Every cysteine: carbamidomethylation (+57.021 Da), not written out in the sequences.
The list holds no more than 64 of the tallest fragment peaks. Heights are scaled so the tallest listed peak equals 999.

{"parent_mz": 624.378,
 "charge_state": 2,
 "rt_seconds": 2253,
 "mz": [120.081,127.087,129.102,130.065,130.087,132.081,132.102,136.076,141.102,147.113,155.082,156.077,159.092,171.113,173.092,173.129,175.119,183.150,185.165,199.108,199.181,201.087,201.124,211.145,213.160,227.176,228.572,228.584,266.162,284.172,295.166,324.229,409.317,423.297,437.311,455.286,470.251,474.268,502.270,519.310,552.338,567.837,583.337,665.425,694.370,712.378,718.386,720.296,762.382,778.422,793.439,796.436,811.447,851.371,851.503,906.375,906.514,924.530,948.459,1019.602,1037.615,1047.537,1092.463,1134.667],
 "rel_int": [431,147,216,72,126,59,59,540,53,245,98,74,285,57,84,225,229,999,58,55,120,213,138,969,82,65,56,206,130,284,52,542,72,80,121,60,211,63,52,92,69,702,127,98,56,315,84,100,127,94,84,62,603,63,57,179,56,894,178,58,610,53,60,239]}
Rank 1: IPLLVELWHK, 0.99
Molecular formula: C62H98N14O13
Calculated monoisotopic mass: 1246.7438 Da
Cleavages seen: 9 of 9
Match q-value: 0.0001
Species: Homo sapiens
Explained peaks:
m/z 183.150: a(2)
m/z 211.145: b(2)
m/z 924.530: y(7)
m/z 567.837: y(9) 2+
m/z 1037.615: y(8)
m/z 811.447: y(6)
m/z 324.229: b(3)
m/z 712.378: y(5)
m/z 159.092: W immonium
m/z 284.172: y(2)
m/z 147.113: y(1)
m/z 1134.667: y(9)
m/z 129.102: y(1)-H2O
m/z 470.251: y(3)
m/z 266.162: y(2)-H2O
m/z 583.337: y(4)
m/z 130.087: y(1)-NH3
m/z 437.311: b(4)
m/z 199.181: int. LL-CO
m/z 665.425: b(6)
m/z 519.310: y(8) 2+
m/z 793.439: y(6)-H2O
m/z 213.160: int. LV
m/z 423.297: int. PLLV
m/z 409.317: a(4)
m/z 552.338: int. PLLVE
m/z 227.176: int. LL
m/z 455.286: int. LLVE
m/z 185.165: int. LV-CO
m/z 1019.602: y(8)-H2O
m/z 694.370: y(5)-H2O
m/z 906.514: y(7)-H2O

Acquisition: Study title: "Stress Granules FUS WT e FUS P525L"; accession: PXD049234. Source organism: Homo sapiens. Experimental condition: material: stress granule immunoprecipitate; genotype: FUS wild type; treatment: anti-GFP pull-down (GFP-G3BP1); stress: sodium arsenite 0.5 mM. Proteins were proteolysed with trypsin. Peptides were fragmented with HCD and the spectra were recorded on Orbitrap Exploris 480.